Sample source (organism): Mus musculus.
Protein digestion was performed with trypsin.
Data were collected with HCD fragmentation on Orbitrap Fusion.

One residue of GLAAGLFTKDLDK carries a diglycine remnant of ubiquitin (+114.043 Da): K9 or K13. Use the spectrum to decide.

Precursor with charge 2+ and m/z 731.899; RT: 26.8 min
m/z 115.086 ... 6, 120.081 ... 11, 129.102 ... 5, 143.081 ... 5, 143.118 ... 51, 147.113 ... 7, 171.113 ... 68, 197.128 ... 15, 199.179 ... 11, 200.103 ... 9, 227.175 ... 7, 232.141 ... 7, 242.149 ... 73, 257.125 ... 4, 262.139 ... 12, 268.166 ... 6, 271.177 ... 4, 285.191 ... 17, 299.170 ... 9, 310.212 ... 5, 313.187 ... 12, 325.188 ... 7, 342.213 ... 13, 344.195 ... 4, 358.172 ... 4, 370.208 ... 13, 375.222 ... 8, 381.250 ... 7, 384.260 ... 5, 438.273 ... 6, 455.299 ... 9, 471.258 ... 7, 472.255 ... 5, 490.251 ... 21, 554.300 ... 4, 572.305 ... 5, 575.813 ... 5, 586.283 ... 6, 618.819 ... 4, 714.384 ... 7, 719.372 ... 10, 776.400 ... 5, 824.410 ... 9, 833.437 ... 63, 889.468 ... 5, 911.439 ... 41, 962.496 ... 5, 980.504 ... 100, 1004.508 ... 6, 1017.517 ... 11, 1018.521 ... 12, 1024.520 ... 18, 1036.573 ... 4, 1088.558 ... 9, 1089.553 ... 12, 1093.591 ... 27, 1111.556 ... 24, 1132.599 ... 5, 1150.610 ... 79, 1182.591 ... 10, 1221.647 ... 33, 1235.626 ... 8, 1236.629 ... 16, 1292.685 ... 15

The modification is on K9: GLAAGLFTK[GG]DLDK. Ion(s) y2 at 262.139, y3 at 375.222 and y4 at 490.251: match for K9, no match for K13.

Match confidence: secure
Marked peaks: y1 +K = 147.113, y2 +D = 262.139, y3 +L = 375.222, y4 +D = 490.251, y6 +TK[GG] = 833.437, y7 +F = 980.504, y8 +L = 1093.591, y9 +G = 1150.610, y9++ = 575.813, y10 +A = 1221.647, y11 +A = 1292.685, b2 +GL = 171.113, b3 +A = 242.149, b4 +A = 313.187, b5 +G = 370.208, y1-H2O = 129.102, y5-H2O = 714.384, y7-H2O = 962.496, y9-H2O = 1132.599, a2 = 143.118, a4 = 285.191, a5 = 342.213, internal AA-CO = 115.086, internal AA = 143.081, internal AAG = 200.103, internal TK[GG] = 344.195, internal K[GG]D = 358.172, internal K[GG]DL = 471.258, internal TK[GG]DL = 572.305, internal K[GG]DLD = 586.283, imm F = 120.081